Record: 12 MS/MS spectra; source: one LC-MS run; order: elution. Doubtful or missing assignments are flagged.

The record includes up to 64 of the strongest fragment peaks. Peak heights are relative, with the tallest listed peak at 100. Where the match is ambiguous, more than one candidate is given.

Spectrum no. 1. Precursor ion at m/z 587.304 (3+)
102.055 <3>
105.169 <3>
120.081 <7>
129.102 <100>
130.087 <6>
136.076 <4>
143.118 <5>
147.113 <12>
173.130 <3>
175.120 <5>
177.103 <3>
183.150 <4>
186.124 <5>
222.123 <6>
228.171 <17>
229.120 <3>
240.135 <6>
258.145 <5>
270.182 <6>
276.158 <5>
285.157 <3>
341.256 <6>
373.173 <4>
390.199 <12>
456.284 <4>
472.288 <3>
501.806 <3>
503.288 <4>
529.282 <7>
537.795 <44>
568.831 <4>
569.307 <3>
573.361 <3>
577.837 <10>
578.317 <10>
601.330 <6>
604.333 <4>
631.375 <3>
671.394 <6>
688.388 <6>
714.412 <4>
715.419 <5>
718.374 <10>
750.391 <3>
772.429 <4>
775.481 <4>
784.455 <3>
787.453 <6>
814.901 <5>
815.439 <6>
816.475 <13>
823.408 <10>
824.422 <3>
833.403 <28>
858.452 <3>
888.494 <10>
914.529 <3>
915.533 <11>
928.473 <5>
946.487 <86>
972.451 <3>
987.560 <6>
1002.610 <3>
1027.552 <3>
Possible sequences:
1. ISERENENVDLALEK selected as M+1 | 0.90
Intensity explained: 28%
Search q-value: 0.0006
Taxon: Methanococcus maripaludis
Interpreted peaks: 102.055 E immonium, 129.102 y1-H2O+, 130.087 y1-NH3+, 147.113 y1+, 173.130 a2+, 258.145 y2-H2O+, 276.158 y2+, 573.361 y5+, 688.388 y6+, 787.453 y7+, 814.901 y14-NH3++, 823.408 y14++

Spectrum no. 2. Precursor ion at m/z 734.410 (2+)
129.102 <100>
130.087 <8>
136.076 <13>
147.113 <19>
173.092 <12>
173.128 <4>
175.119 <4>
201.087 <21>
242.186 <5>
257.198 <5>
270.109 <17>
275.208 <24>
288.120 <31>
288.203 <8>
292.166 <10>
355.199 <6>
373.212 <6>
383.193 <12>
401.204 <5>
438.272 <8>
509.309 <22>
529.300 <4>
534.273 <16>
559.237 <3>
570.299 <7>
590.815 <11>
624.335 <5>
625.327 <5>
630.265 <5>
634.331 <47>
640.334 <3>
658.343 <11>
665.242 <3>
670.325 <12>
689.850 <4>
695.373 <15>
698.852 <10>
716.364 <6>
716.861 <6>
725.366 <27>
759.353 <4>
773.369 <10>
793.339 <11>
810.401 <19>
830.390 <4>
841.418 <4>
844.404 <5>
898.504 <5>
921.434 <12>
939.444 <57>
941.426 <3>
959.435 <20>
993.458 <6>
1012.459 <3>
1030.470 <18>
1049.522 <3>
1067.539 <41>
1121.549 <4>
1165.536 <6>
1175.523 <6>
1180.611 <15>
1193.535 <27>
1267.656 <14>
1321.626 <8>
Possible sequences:
1. AIRNDEAAPLELR | 0.45
2. another sequence or form | 0.55
Interpreted peaks: 175.119 y1+, 288.203 y2+, 570.299 b5+, 841.418 b8+, 898.504 y8+, 921.434 b9-NH3+

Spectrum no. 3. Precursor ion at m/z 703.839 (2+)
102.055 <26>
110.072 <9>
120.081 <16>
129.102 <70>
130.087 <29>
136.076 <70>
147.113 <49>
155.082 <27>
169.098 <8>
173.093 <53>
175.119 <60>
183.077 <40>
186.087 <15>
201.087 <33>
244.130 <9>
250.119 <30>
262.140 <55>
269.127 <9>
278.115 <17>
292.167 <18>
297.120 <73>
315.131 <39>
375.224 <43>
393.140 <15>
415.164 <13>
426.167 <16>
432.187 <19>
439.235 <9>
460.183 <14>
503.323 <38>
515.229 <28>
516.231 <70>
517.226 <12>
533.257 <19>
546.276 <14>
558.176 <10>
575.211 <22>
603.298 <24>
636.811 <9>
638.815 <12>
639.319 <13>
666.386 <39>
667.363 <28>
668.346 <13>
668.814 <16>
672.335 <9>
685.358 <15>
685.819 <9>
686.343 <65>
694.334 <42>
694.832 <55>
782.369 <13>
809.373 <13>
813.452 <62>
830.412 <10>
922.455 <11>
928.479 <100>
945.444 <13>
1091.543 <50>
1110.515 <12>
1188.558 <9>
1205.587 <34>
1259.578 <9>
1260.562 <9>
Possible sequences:
1. EANYDFYKIDK selected as M+1 | 0.99
Intensity explained: 74%
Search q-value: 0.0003
Taxon: Methanococcus maripaludis
Interpreted peaks: 102.055 a1+, 120.081 F immonium, 129.102 y1-H2O+, 130.087 y1-NH3+, 136.076 Y immonium, 147.113 y1+, 173.093 a2+, 183.077 b2-H2O+, 186.087 internal-AN, 201.087 b2+, 244.130 y2-H2O+, 250.119 internal-NY-CO, 262.140 y2+, 278.115 internal-NY, 292.167 internal-YK, 297.120 b3-H2O+, 315.131 b3+, 375.224 y3+, 393.140 internal-NYD, 426.167 internal-YDF, 439.235 internal-FYK, 460.183 b4-H2O+, 503.323 y4+, 516.231 b8++, 546.276 y8++, 575.211 b5-H2O+, 603.298 y9++, 638.815 y10++, 639.319 y10++ M+1, 666.386 y5+, 694.334 precursor-H2O++, 694.832 precursor-H2O++ M+1, 813.452 y6+, 928.479 y7+, 1091.543 y8+, 1188.558 y9-NH3+, 1205.587 y9+

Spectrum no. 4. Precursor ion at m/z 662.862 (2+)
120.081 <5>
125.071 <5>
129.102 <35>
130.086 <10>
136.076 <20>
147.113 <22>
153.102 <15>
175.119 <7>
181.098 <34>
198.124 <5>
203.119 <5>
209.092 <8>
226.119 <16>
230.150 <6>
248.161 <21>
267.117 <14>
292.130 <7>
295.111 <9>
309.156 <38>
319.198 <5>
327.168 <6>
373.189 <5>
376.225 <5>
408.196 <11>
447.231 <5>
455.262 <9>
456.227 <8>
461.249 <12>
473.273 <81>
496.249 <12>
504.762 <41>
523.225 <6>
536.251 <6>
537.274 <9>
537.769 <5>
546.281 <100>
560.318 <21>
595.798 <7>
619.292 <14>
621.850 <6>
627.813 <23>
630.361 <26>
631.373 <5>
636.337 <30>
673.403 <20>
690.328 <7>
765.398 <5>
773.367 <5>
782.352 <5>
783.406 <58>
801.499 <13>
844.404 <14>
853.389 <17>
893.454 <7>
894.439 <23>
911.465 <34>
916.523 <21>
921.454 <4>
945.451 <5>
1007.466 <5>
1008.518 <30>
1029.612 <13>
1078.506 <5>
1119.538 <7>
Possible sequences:
1. M[Oxidation]FLDKIVSAQR selected as M+1 | 0.90
Intensity explained: 17%
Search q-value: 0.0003
Interpreted peaks: 120.081 F immonium, 175.119 y1+, 267.117 a2+, 295.111 b2+, 408.196 b3+, 461.249 y4+, 523.225 b4+, 560.318 y5+, 630.361 precursor-CH4SO++, 673.403 y6+, 801.499 y7+, 916.523 y8+, 1029.612 y9+

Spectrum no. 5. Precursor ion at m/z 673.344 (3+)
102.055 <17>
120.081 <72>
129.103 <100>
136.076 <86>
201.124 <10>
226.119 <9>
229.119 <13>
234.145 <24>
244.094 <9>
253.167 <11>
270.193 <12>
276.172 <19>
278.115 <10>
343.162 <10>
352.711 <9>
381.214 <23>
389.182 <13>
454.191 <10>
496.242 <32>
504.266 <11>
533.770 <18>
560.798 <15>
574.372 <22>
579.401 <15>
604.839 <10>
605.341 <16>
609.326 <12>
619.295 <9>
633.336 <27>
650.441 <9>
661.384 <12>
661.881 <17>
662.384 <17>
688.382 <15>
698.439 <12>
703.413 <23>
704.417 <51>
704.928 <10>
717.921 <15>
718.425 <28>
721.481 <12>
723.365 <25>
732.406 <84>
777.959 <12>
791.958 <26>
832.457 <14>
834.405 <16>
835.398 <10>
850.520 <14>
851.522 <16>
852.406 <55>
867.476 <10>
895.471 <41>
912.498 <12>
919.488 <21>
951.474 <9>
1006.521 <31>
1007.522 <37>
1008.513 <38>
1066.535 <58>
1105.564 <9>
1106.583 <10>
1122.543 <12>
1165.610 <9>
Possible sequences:
1. IDRFTVYNGVENIDFKS selected as M+1 | 0.99
Intensity explained: 50%
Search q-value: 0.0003
Taxon: Methanococcus maripaludis
Interpreted peaks: 102.055 E immonium, 120.081 F immonium, 136.076 Y immonium, 201.124 a2+, 229.119 b2+, 234.145 y2+, 244.094 internal-EN, 276.172 internal-FK, 278.115 internal-YN, 343.162 internal-VEN, 381.214 y3+, 496.242 y4+, 533.770 b9++, 605.341 a5+, 609.326 y5+, 633.336 b5+, 723.365 y6+, 732.406 b6+, 834.405 y7-H2O+, 852.406 y7+, 867.476 a7+, 895.471 b7+, 951.474 y8+, 1066.535 b9+, 1122.543 y10+, 1165.610 b10+

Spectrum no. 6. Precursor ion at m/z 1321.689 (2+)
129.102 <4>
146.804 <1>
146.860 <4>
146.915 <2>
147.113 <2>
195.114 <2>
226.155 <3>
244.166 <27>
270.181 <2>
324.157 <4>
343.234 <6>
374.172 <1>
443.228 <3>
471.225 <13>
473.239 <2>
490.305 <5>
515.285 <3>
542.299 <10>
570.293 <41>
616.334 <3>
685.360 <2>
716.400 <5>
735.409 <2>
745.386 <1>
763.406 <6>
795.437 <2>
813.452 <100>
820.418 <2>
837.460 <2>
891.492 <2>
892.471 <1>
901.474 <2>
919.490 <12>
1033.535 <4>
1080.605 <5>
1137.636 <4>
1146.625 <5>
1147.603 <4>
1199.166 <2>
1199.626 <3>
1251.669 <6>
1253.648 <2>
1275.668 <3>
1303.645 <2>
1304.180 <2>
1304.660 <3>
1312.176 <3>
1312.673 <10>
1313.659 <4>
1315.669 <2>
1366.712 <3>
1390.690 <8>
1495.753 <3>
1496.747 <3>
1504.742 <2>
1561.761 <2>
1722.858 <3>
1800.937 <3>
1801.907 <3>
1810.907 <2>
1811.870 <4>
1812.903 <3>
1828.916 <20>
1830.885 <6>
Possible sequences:
1. KIGSETFGVNIEDNGPGIPPEFVPK selected as M+1 | 0.99
Intensity explained: 84%
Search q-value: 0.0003
Taxon: Methanococcus maripaludis
Interpreted peaks: 129.102 y1-H2O+, 147.113 y1+, 195.114 internal-PP, 226.155 y2-H2O+, 244.166 y2+, 324.157 internal-PPE, 343.234 y3+, 374.172 internal-PEF, 471.225 internal-PPEF, 473.239 internal-PEFV, 490.305 y4+, 515.285 b5+, 570.293 internal-PPEFV, 616.334 b6+, 716.400 y6+, 735.409 a7+, 745.386 b7-H2O+, 763.406 b7+, 795.437 y7-H2O+, 813.452 y7+, 820.418 b8+, 891.492 a9+, 901.474 b9-H2O+, 919.490 b9+, 1033.535 b10+, 1080.605 y10+, 1137.636 y11+, 1146.625 b11+, 1251.669 y12+, 1275.668 b12+, 1312.176 precursor-H2O++, 1312.673 precursor-NH3++, 1366.712 y13+, 1390.690 b13+, 1495.753 y14+, 1496.747 y14+ M+1, 1504.742 b14+, 1561.761 b15+, 1722.858 y16+, 1810.907 b18-H2O+, 1811.870 b18-NH3+, 1828.916 b18+

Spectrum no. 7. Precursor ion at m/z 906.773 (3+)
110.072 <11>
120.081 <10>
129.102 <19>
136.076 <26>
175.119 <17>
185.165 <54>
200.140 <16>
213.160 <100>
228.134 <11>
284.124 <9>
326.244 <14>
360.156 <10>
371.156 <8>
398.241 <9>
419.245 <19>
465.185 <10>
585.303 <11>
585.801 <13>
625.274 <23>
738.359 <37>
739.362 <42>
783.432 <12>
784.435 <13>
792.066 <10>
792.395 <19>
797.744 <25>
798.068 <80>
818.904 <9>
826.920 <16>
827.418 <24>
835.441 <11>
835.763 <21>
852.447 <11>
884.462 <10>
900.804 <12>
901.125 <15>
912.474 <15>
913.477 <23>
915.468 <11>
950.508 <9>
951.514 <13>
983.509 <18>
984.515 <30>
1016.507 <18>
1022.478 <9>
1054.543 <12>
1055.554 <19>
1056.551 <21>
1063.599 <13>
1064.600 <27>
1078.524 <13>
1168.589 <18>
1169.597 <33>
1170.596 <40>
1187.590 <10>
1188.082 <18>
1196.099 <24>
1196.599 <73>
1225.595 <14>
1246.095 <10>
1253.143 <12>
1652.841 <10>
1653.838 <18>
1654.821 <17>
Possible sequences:
1. NLSKIEDDTYAELFNENMDKLSK selected as M+1 | 0.60
2. another sequence or form | 0.40
Interpreted peaks: 120.081 F immonium, 129.102 y1-H2O+, 136.076 Y immonium, 200.140 a2+, 228.134 b2+, 738.359 b13-NH3++, 835.441 y7+, 1016.507 b9+, 1078.524 y9+, 1225.595 y10+

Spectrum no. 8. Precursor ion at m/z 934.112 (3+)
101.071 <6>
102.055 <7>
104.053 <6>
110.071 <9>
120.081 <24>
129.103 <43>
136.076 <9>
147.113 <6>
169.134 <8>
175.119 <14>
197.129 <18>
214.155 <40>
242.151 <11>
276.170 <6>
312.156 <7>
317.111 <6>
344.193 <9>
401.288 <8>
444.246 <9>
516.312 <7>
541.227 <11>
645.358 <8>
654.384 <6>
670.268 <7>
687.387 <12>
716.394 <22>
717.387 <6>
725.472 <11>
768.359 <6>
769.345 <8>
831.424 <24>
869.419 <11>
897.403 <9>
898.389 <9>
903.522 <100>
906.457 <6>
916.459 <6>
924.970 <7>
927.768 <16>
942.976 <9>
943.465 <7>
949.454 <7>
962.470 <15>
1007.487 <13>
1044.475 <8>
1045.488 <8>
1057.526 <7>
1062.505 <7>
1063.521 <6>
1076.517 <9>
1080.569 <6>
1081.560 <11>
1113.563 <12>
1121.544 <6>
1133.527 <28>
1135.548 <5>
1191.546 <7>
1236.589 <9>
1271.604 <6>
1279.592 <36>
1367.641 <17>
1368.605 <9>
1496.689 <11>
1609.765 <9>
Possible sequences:
1. QISNDEVEFKIESFGNMDAEDIIR selected as M+1 | 0.99
Intensity explained: 55%
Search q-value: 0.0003
Taxon: Methanococcus maripaludis
Interpreted peaks: 101.071 a1+, 102.055 E immonium, 104.053 M immonium, 120.081 F immonium, 175.119 y1+, 214.155 a2+, 242.151 b2+, 276.170 internal-FK, 312.156 b3-NH3+, 317.111 internal-SND, 401.288 y3+, 516.312 y4+, 541.227 b5-NH3+, 645.358 y5+, 670.268 b6-NH3+, 716.394 y6+, 768.359 b7-H2O+, 769.345 b7-NH3+, 831.424 y7+, 869.419 y15++, 897.403 b8-H2O+, 898.389 b8-NH3+, 927.768 precursor-H2O+++, 942.976 y16++, 962.470 y8+, 1007.487 y17++, 1044.475 b9-H2O+, 1045.488 b9-H2O+ M+1, 1076.517 y9+, 1121.544 y19++, 1133.527 y10+, 1279.592 y22++, 1367.641 y12+, 1496.689 y13+, 1609.765 y14+

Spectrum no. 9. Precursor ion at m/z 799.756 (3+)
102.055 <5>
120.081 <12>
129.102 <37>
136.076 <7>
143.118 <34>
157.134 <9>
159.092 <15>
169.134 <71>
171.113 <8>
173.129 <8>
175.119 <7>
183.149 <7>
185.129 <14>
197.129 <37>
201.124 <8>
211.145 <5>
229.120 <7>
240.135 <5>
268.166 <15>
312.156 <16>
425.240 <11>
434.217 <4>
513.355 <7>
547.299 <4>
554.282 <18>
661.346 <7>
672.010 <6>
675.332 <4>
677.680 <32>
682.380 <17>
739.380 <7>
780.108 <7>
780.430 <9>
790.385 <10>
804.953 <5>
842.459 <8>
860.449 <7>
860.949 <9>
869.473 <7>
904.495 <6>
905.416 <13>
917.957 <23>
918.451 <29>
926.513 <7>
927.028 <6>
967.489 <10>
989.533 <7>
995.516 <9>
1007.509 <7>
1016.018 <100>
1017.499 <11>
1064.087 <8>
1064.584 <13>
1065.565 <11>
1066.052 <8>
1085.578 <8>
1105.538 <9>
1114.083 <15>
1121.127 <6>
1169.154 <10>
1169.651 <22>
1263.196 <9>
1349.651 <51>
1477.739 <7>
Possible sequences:
1. GIPVPVDLEKPFSIDENLW[Oxidation]GR | 0.75
2. another sequence or form | 0.25
Interpreted peaks: 102.055 E immonium, 120.081 F immonium, 143.118 a2+, 159.092 W immonium, 169.134 internal-PV-CO, 171.113 b2+, 173.129 internal-SI-CO, 175.119 y1+, 183.149 internal-IP-CO, 197.129 internal-PV, 201.124 internal-SI, 211.145 internal-IP, 229.120 internal-DL, 268.166 b3+, 312.156 internal-PVD, 425.240 internal-PVDL, 434.217 y3+, 547.299 y4+, 554.282 internal-PVDLE, 661.346 y5+, 675.332 y11++, 682.380 internal-PVDLEK, 739.380 y12++, 790.385 y6+, 860.449 y14++, 860.949 y14++ M+1, 905.416 y7+, 917.957 y15++, 918.451 y15++ M+1, 967.489 y16++, 1007.509 y17-NH3++, 1016.018 y17++, 1065.565 y18++, 1105.538 y9+, 1114.083 y19++, 1349.651 y11+, 1477.739 y12+

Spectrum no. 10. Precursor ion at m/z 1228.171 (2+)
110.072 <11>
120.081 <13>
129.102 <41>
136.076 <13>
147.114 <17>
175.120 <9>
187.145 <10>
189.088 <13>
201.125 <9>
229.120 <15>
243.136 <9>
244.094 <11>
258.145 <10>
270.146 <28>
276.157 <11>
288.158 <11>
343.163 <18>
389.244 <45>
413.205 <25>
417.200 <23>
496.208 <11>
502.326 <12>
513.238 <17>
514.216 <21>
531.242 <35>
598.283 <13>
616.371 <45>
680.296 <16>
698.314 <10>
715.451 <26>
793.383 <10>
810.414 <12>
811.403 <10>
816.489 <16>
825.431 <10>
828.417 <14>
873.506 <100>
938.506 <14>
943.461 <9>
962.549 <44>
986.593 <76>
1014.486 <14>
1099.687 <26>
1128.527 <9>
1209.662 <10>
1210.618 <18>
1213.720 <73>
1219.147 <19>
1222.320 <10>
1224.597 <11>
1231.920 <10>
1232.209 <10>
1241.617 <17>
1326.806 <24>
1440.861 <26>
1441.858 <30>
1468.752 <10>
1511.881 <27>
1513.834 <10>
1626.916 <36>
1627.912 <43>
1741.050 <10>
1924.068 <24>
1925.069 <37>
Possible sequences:
1. TSVENPSLDANINILGTVNILEK selected as M+1 | 0.99
Intensity explained: 84%
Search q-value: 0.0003
Taxon: Methanococcus maripaludis
Interpreted peaks: 129.102 y1-H2O+, 147.114 y1+, 189.088 b2+, 201.125 internal-SL, 229.120 internal-VE, 243.136 internal-LE, 244.094 internal-EN, 258.145 y2-H2O+, 270.146 b3-H2O+, 276.157 y2+, 288.158 b3+, 343.163 internal-VEN, 389.244 y3+, 413.205 internal-PSLD, 417.200 b4+, 502.326 y4+, 513.238 b5-H2O+, 514.216 b5-NH3+, 531.242 b5+, 598.283 internal-PSLDAN, 616.371 y5+, 698.314 b7-NH3+, 715.451 y6+, 810.414 b8-H2O+, 816.489 y7+, 828.417 b8+, 873.506 y8+, 962.549 y18++, 986.593 y9+, 1014.486 b10+, 1099.687 y10+, 1128.527 b11+, 1213.720 y11+, 1219.147 precursor-NH3++, 1224.597 b12-NH3+, 1241.617 b12+, 1326.806 y12+, 1440.861 y13+, 1441.858 y13+ M+1, 1468.752 b14+, 1511.881 y14+, 1626.916 y15+, 1627.912 y15+ M+1, 1924.068 y18+, 1925.069 y18+ M+1

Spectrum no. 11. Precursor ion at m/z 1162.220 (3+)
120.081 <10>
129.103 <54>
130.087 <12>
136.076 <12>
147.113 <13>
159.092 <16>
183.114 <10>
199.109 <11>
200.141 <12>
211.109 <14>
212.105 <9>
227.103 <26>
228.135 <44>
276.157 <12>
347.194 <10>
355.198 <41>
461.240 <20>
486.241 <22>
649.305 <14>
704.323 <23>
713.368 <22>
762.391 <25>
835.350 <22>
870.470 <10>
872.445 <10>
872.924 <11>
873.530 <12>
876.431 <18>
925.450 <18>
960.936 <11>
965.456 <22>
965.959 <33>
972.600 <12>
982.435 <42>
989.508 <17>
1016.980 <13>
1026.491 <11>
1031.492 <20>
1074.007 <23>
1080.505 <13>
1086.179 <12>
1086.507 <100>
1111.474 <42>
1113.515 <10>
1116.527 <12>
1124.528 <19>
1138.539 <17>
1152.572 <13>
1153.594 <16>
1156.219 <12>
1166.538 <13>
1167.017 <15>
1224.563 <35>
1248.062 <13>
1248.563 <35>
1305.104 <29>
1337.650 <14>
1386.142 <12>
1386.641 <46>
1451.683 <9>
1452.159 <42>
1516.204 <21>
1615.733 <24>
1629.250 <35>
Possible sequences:
1. INPEKMYLYTADDWKYDLLEFMNENAEK selected as M+1 | 0.99
Intensity explained: 62%
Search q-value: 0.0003
Taxon: Methanococcus maripaludis
Interpreted peaks: 120.081 F immonium, 129.103 y1-H2O+, 130.087 y1-NH3+, 136.076 Y immonium, 147.113 y1+, 159.092 W immonium, 199.109 internal-PE-CO, 200.141 a2+, 211.109 b2-NH3+, 212.105 internal-NP, 227.103 internal-PE, 228.135 b2+, 276.157 y2+, 347.194 y3+, 355.198 internal-PEK, 461.240 y4+, 486.241 internal-PEKM, 649.305 internal-PEKMY, 704.323 y6+, 713.368 b6+, 762.391 internal-PEKMYL, 876.431 b7+, 965.456 y15++, 965.959 y15++ M+1, 982.435 y8+, 989.508 b8+, 1074.007 b17++, 1111.474 y9+, 1152.572 b9+, 1156.219 precursor-NH3+++, 1166.538 y19++, 1224.563 y10+, 1248.062 y20++, 1248.563 y20++ M+1, 1337.650 y11+, 1386.142 y22++, 1386.641 y22++ M+1, 1615.733 y13+

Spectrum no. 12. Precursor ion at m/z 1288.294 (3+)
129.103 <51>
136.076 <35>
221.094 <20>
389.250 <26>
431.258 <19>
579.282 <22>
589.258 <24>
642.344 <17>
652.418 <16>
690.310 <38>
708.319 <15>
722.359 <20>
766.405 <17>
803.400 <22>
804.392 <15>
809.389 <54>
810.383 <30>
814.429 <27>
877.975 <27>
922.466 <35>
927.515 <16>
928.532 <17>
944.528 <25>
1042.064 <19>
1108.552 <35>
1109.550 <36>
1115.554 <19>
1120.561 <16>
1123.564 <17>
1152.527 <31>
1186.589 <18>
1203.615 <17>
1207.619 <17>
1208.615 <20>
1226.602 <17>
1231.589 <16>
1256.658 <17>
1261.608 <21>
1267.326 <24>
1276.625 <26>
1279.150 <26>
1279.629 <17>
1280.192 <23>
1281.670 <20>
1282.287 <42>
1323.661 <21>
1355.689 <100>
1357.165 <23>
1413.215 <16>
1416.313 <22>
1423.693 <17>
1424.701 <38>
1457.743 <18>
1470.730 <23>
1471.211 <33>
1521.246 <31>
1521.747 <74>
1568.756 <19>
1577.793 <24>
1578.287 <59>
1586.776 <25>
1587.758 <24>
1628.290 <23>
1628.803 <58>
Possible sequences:
1. YGEGSLTLTDDPEIAAKDADVLYTDVWISMSDKNK selected as M+2 | 0.80
2. YGEGSLTLTDDPEIAAKDADVLYTDVWISMSDKN[Deamidated]K selected as M+1 | 0.10
The 1 Da shift has two readings: isotope or deamidation.
Taxon: Methanococcus maripaludis
Interpreted peaks under the best match: 129.103 y1-H2O+, 136.076 Y immonium, 221.094 b2+, 389.250 y3+, 589.258 b6-H2O+, 690.310 b7-H2O+, 708.319 b7+, 722.359 y6+, 803.400 b8-H2O+, 809.389 y7+, 922.466 b9+, 1108.552 y9+, 1109.550 y9+ M+1, 1152.527 b11+, 1207.619 y10+, 1208.615 y10+ M+1, 1261.608 b24-NH3++, 1423.693 y12+, 1424.701 y12+ M+1, 1568.756 y13-H2O+, 1586.776 y13+

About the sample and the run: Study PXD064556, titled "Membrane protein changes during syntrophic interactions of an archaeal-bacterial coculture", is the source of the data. The study's record names Nitratidesulfovibrio vulgaris str. Hildenborough and Methanococcus maripaludis S2. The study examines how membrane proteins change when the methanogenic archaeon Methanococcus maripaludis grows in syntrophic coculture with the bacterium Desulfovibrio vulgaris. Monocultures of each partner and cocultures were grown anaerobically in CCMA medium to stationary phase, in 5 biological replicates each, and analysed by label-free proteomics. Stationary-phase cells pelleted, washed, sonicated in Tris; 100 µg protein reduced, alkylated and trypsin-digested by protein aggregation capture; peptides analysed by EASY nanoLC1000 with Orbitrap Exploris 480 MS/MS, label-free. The sample: treatment: monoculture; material: whole cells; medium: CCMA medium, anaerobic, 37 °C; time: stationary phase. Cleavage enzyme: trypsin. Run on Orbitrap Exploris 480, fragmented with HCD.